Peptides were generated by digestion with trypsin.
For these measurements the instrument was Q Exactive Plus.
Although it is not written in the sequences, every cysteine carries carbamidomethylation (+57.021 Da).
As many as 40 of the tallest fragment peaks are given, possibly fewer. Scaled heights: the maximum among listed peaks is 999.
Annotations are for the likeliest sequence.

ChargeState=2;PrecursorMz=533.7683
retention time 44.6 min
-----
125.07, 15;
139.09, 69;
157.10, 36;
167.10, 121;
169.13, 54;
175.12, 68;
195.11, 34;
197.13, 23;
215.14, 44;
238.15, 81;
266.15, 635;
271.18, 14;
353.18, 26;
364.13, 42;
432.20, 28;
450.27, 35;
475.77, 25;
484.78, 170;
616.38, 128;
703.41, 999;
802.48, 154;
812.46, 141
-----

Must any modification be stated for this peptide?
Yes. Present: phosphorylation on S1.

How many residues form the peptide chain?
Residue count: 9.

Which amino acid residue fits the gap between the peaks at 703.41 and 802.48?
gap=99.07; residue=valine (V); residue mass=99.07

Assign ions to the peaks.
| m/z | ion |
|---|---|
| 169.13 | PV-CO internal |
| 175.12 | y1 |
| 197.13 | PV internal |
| 266.15 | b3-H3PO4 |
| 271.18 | y2-NH3 |
| 353.18 | b4-H3PO4 |
| 364.13 | b3 |
| 450.27 | y8++ |
| 484.78 | prec-H3PO4++ |
| 616.38 | y5 |
| 703.41 | y6 |
| 802.48 | y7 |

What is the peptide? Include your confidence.
#1 S[+79.9663]PVSSLQIR - 99%

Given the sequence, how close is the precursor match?
Error in ppm: +0.1 (calculated m/z 533.7683).